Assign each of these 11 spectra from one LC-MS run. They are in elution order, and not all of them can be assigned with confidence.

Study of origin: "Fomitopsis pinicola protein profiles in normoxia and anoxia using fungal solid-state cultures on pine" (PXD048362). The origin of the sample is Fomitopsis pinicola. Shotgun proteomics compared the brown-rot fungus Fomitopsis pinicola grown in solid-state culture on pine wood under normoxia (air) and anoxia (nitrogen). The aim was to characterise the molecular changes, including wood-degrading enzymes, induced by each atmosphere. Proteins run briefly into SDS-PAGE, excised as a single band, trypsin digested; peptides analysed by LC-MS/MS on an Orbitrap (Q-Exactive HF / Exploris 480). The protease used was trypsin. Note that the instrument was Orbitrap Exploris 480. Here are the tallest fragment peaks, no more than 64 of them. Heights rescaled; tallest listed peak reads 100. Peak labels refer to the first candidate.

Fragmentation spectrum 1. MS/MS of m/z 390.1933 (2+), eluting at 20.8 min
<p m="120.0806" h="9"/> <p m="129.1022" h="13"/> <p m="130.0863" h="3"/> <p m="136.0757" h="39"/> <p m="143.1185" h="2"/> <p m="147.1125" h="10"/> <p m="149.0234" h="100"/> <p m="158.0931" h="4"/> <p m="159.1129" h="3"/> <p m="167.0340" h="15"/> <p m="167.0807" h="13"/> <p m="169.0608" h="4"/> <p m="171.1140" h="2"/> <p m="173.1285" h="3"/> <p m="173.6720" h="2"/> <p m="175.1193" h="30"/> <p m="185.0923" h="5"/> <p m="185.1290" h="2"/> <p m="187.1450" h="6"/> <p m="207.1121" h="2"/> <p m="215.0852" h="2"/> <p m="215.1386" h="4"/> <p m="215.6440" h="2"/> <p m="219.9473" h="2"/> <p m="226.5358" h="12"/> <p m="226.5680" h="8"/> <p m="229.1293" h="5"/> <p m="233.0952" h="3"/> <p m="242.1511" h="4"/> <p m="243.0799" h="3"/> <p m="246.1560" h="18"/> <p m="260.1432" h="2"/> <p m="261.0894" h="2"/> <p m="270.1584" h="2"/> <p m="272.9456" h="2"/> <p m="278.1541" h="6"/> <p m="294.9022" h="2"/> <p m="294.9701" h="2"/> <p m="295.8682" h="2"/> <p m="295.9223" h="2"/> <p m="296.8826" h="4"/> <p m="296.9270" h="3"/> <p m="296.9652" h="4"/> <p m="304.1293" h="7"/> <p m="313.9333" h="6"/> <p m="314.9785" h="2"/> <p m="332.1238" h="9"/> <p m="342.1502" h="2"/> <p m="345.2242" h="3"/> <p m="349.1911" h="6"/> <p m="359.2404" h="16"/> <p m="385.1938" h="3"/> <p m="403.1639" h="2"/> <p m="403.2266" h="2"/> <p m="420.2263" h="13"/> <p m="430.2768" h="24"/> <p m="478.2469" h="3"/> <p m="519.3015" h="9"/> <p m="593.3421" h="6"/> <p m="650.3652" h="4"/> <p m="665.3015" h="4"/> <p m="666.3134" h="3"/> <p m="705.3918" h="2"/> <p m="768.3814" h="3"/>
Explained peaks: 147.1125 y1+ +K | 278.1541 y2+ +M | 349.1911 y3+ +A | 420.2263 y4+ +A | 519.3015 y5+ +V | 261.0894 b2+ +EM | 129.1022 y1-H2O+ | 130.0863 y1-NH3+ | 260.1432 y2-H2O+ | 243.0799 b2-H2O+ | 342.1502 b3-H2O+ | 233.0952 a2+
Best candidate: EMVAAMK
ID confidence: 0.90

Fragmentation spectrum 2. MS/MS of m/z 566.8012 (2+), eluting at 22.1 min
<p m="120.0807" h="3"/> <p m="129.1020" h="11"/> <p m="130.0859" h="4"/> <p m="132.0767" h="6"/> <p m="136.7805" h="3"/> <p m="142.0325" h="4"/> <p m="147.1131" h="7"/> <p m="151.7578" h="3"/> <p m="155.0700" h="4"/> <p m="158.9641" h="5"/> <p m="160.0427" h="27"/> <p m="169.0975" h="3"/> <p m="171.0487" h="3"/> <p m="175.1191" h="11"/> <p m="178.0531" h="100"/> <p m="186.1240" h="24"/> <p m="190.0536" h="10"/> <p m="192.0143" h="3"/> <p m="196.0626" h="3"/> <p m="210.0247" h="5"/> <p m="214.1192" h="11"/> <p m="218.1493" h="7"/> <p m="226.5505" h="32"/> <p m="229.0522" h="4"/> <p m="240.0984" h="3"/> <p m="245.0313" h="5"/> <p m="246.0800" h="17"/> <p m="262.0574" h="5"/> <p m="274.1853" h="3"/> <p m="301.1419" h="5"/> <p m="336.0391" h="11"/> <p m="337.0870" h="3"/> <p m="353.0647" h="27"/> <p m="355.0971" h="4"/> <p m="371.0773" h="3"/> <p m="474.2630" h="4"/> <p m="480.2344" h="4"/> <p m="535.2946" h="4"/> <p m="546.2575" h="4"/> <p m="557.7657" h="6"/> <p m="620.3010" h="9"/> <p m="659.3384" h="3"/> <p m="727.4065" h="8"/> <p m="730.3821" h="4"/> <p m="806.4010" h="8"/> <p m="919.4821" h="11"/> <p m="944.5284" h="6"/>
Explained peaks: 147.1131 y1+ +K | 620.3010 y6+ | 806.4010 y8+ +SV | 919.4821 y9+ +L | 214.1192 b2+ +NV | 129.1020 y1-H2O+ | 130.0859 y1-NH3+ | 546.2575 y5-NH3+ | 186.1240 a2+
Best candidate: NVLSVGNSQSK
ID confidence: 0.90
Source protein: TOG domain-containing protein (FOMPIDRAFT_128315, S8DZQ3)

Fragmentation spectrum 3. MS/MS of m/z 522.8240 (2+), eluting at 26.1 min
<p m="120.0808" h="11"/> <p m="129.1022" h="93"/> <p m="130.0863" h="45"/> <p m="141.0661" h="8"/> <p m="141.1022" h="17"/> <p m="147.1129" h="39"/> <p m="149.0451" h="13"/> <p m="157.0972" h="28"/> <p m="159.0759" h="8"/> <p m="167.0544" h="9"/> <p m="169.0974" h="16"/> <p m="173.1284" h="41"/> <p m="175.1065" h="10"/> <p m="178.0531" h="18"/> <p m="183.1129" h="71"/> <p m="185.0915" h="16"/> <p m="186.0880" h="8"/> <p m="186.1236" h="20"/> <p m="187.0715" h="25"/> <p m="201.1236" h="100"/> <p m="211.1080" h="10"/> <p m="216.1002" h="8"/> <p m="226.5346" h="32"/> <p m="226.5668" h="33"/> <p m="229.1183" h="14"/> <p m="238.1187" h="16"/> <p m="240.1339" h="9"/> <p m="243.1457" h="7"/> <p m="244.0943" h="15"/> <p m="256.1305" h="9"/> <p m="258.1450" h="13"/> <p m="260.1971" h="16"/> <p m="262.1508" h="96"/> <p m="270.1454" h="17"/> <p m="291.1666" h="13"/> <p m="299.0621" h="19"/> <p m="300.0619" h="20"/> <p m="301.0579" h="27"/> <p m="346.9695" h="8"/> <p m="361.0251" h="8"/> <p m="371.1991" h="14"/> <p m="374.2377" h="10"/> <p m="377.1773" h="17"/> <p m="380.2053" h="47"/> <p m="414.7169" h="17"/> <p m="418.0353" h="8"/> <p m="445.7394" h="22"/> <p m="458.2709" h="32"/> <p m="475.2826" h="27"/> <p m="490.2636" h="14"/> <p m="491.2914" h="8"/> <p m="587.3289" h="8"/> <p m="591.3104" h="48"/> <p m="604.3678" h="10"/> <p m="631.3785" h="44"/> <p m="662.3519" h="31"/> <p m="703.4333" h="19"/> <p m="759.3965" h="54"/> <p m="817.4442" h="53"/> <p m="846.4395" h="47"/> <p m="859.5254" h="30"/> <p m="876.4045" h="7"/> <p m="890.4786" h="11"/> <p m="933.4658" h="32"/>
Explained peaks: 147.1129 y1+ +K | 291.1666 y3+ +SG | 604.3678 y6+ +LSL | 703.4333 y7+ +V | 859.5254 y9+ +GV | 186.1236 b2+ +GK | 243.1457 b3+ +G | 129.1022 y1-H2O+ | 130.0863 y1-NH3+ | 169.0974 b2-NH3+
Best candidate: GKGVVLSLSGK
ID confidence: 0.90
Source protein: Uncharacterized protein (FOMPIDRAFT_66542, S8DST3)

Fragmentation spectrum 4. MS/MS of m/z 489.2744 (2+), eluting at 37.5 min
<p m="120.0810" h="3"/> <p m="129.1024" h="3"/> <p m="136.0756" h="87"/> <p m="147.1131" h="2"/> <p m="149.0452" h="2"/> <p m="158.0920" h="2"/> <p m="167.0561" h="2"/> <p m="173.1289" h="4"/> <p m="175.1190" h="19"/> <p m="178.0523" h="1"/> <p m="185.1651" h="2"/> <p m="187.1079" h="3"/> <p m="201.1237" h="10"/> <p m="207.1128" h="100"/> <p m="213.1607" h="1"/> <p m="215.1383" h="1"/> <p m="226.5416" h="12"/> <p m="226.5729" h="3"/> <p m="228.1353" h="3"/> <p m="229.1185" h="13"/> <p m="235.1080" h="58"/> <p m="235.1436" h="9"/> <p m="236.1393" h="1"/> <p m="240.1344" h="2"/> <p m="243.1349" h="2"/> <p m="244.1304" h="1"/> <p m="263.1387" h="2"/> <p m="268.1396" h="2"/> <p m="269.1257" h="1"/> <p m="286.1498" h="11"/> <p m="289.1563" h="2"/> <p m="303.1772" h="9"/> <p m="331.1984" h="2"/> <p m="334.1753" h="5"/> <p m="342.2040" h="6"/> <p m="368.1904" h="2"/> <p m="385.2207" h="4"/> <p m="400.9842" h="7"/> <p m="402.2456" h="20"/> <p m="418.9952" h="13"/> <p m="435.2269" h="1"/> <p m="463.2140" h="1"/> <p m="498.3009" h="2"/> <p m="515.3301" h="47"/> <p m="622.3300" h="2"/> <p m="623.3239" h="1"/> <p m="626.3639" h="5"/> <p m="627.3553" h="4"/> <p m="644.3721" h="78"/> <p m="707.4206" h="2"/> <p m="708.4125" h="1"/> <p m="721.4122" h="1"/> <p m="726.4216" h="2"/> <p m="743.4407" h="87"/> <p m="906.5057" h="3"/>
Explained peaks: 175.1190 y1+ +R | 303.1772 y2+ +Q | 402.2456 y3+ +V | 515.3301 y4+ +L | 644.3721 y5+ +E | 743.4407 y6+ +V | 906.5057 y7+ +Y | 235.1080 b2+ +AY | 334.1753 b3+ +V | 463.2140 b4+ +E | 158.0920 y1-NH3+ | 286.1498 y2-NH3+ | 385.2207 y3-NH3+ | 498.3009 y4-NH3+ | 626.3639 y5-H2O+ | 207.1128 a2+ | 435.2269 a4+ | 185.1651 int. LV-CO | 201.1237 int. VE-CO | 213.1607 int. LV | 215.1383 int. EL-CO | 228.1353 int. VQ | 229.1185 int. VE | 235.1436 int. YV-CO | 243.1349 int. EL | 263.1387 int. YV | 342.2040 int. VEL | 136.0756 imm. Y
Best candidate: AYVELVQR
ID confidence: 0.99

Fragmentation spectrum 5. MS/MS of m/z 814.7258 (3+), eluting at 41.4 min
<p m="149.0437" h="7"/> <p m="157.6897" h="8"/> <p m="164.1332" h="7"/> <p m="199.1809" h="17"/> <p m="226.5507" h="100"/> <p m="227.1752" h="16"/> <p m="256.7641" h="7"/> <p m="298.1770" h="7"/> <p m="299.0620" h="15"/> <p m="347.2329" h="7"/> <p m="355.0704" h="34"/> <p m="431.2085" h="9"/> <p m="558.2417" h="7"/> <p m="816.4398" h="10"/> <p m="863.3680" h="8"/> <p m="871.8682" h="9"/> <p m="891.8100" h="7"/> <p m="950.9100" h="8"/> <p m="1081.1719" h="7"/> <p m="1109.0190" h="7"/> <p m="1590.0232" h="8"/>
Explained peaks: 431.2085 y3+ +HQF | 863.3680 y7+ | 871.8682 y17++ | 950.9100 y19++ +SA | 227.1752 b2+ +IL | 199.1809 a2+
Best candidate: ILTTLSAGSSSTSSTGKDSTEHQF
ID confidence: 0.60
Close rivals: other 0.40

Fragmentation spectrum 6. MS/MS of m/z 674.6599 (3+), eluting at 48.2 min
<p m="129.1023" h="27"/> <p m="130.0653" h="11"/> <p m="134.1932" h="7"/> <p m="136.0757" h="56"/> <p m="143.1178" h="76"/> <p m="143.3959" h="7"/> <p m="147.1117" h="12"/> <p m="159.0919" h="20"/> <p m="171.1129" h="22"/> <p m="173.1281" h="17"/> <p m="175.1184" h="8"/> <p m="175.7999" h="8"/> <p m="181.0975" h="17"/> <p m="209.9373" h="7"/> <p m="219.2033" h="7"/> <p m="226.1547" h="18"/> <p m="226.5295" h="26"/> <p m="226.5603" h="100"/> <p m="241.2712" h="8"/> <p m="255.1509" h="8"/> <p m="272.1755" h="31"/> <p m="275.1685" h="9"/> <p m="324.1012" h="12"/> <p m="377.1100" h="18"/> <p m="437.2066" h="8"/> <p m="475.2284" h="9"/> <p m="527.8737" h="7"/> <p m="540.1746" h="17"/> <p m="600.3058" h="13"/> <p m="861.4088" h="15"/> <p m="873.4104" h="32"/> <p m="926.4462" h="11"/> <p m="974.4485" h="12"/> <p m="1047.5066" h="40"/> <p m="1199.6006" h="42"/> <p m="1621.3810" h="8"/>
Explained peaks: 147.1117 y1+ +K | 275.1685 y2+ +Q | 873.4104 y7+ | 437.2066 y7++ | 974.4485 y8+ +T | 1199.6006 y10+ +PK | 600.3058 y10++ | 926.4462 y15++ | 171.1129 b2+ +AV | 129.1023 y1-H2O+ | 143.1178 a2+ | 226.1547 int. PK | 324.1012 int. YC(cam) | 377.1100 int. C(cam)TD | 540.1746 int. YC(cam)TD | 136.0757 imm. Y | 159.0919 imm. W
Best candidate: AVYC(cam)TDIPKTPGEEWQK
ID confidence: 0.90
Source protein: NAD-binding protein (FOMPIDRAFT_49935, S8DLU8)

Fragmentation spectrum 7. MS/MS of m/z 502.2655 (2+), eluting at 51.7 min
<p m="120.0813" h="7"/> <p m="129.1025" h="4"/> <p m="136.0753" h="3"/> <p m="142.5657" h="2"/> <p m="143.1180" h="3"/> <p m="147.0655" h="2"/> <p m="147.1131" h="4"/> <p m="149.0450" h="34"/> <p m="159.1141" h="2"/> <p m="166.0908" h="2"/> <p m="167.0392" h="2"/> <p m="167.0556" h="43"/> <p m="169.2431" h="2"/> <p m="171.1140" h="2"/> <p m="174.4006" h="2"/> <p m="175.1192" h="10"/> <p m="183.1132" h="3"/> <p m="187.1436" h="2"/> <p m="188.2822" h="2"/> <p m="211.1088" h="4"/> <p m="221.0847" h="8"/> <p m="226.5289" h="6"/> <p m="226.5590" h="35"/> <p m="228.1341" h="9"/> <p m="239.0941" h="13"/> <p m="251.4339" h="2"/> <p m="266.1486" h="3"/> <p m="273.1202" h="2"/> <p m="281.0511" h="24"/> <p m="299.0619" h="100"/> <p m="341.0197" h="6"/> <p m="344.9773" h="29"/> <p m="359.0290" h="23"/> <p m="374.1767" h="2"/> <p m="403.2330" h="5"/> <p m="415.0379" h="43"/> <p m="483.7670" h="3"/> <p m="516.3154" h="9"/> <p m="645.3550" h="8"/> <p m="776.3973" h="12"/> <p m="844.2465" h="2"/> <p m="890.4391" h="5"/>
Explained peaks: 175.1192 y1+ +R | 403.2330 y3+ +ID | 516.3154 y4+ +I | 645.3550 y5+ +E | 776.3973 y6+ +M | 890.4391 y7+ +N | 228.1341 b2+ +LN | 273.1202 y2-NH3+ | 211.1088 b2-NH3+
Best candidate: LNMEIIDR
ID confidence: 0.90
Source protein: Argonaute-like protein (FOMPIDRAFT_1058570, S8FRA0)

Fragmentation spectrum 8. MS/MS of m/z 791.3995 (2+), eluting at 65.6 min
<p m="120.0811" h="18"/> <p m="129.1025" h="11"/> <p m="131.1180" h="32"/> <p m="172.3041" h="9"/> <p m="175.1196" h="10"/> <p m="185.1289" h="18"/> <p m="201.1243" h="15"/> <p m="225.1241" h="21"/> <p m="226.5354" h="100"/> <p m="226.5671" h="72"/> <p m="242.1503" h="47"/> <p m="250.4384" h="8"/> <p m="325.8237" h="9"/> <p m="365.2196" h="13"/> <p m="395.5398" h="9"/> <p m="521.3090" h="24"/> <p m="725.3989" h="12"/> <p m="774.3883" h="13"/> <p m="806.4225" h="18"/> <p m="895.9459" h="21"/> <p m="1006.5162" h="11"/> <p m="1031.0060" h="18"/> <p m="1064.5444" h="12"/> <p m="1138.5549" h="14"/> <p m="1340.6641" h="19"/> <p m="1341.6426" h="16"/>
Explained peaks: 365.2196 y3+ +FAK | 521.3090 y5+ +GV | 1064.5444 y10+ | 1340.6641 y12+ +FE | 242.1503 b2+ +IQ | 129.1025 y1-H2O+ | 201.1243 y2-NH3+ | 225.1241 b2-NH3+ | 120.0811 imm. F
Best candidate: IQFENNSDIGVFAK
ID confidence: 0.90
Source protein: Eukaryotic translation initiation factor 6 (TIF6, S8EAF1)

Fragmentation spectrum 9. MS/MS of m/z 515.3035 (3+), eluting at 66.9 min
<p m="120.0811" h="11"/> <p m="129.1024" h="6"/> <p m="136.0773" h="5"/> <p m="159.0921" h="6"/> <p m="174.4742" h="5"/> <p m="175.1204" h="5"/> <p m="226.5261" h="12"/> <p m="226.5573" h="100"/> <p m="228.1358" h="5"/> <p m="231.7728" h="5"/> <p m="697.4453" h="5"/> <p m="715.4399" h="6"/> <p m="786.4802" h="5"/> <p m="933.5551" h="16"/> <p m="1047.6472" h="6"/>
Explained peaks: 715.4399 y6+ | 786.4802 y7+ +A | 933.5551 y8+ +F | 228.1358 b3+ +GGI | 129.1024 y1-H2O+ | 697.4453 y6-H2O+ | 120.0811 imm. F
Best candidate: GGIAAQIFAVEAIRK
ID confidence: 0.85
Close rivals: other 0.15

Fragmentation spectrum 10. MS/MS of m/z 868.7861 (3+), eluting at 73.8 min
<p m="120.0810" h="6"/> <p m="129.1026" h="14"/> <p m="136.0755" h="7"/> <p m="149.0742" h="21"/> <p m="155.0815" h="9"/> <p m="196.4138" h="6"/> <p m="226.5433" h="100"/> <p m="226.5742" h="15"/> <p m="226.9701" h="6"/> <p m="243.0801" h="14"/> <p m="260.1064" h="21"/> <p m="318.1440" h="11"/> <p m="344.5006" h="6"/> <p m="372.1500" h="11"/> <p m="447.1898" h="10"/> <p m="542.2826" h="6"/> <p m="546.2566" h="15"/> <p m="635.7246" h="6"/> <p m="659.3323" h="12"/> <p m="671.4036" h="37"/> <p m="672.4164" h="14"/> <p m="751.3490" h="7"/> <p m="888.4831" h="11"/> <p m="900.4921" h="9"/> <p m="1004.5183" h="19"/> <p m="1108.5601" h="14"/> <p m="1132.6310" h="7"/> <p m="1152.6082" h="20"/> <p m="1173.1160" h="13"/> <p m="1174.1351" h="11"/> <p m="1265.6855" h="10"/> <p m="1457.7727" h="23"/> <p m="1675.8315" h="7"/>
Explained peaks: 671.4036 y6+ | 1004.5183 y9+ +SMD | 1457.7727 y14+ | 900.4921 y17++ +LTK | 1173.1160 y22++ | 260.1064 b2+ +MQ | 129.1026 y1-H2O+ | 243.0801 b2-NH3+ | 318.1440 int. PGY | 546.2566 int. PGYEV | 136.0755 imm. Y
Best candidate: MQPGYEVLTKPGSLVSMDPTVQVK
ID confidence: 0.60
Close rivals: other 0.40

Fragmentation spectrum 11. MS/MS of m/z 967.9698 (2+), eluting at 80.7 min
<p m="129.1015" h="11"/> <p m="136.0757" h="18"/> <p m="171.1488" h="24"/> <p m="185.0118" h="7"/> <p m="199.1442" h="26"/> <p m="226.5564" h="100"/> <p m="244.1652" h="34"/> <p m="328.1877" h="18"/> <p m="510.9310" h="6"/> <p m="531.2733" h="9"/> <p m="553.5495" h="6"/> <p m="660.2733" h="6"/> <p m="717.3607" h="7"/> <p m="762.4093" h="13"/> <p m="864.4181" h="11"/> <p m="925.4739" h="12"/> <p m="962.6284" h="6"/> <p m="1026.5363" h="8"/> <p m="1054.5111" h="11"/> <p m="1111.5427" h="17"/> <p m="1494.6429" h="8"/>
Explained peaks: 244.1652 y2+ +PK | 531.2733 y5+ +TAD | 717.3607 y6+ +W | 864.4181 y7+ +F | 1494.6429 y13+ | 199.1442 b2+ +VV | 328.1877 b3+ +E | 129.1015 y1-H2O+ | 171.1488 a2+
Best candidate: VVELGC(cam)DQGIFWTADPK
ID confidence: 0.90
Source protein: ornithine carbamoyltransferase (FOMPIDRAFT_1024036, S8E9E7)